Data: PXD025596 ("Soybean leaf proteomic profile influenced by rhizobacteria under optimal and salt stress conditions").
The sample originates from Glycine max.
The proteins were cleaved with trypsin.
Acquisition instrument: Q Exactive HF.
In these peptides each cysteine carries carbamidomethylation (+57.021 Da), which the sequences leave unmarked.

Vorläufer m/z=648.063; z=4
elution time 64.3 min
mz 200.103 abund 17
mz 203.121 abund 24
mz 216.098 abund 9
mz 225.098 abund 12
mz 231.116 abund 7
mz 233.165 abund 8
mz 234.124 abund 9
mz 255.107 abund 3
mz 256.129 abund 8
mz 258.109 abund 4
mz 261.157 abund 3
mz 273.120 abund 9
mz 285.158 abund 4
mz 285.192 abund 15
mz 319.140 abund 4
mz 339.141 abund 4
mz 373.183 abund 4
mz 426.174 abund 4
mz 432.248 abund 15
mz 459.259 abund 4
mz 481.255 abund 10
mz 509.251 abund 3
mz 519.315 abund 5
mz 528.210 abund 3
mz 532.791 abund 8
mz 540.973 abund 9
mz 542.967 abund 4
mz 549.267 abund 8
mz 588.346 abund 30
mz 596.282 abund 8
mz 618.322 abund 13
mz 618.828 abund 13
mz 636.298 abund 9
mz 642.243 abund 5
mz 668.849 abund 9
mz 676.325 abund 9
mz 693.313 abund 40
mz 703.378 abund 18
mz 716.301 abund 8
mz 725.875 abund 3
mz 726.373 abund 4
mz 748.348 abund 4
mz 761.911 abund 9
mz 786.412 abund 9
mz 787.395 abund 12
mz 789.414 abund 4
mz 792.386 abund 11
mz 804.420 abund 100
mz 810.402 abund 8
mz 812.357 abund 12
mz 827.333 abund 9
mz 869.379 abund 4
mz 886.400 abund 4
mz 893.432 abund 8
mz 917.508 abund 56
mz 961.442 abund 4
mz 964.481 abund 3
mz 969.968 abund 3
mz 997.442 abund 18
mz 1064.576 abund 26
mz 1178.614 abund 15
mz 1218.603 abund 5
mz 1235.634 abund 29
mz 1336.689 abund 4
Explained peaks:
432.248: y4
588.346: y5
703.378: y6
804.420: y7
917.508: y8
459.259: y8++
1064.576: y9
532.791: y9++
1178.614: y10
1235.634: y11
618.322: y11++
1336.689: y12
668.849: y12++
725.875: y13++
969.968: y18++
200.103: b3
786.412: y7-H2O
787.395: y7-NH3
1218.603: y11-NH3
961.442: y18-NH3++
216.098: internal-NT
225.098: internal-SH
255.107: internal-NTG-H2O
273.120: internal-NTG
285.158: internal-GIN
319.140: internal-GNF
339.141: internal-NSH
373.183: internal-TDR
426.174: internal-NSHS
618.828: y11++ iso1
726.373: y13++ iso1
Assignment: AAGINSHSTDGQNTGNFITDRPSTK
How sure: 0.99
Alternatives: none found
Mods: none | Calculated monoisotopic mass: 2588.2215 Da | Share of listed intensity explained: 61% | Bonds covered: 12 of 24 | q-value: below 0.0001 | Protein: Protein SPIRAL1-like 1 (LOC100305520, I1JEG3) | Residues: 62-86 | Taxon: Glycine max | Residues whose order the peaks leave open: A1-G3, I4-H7, S8-Q12, P22-K25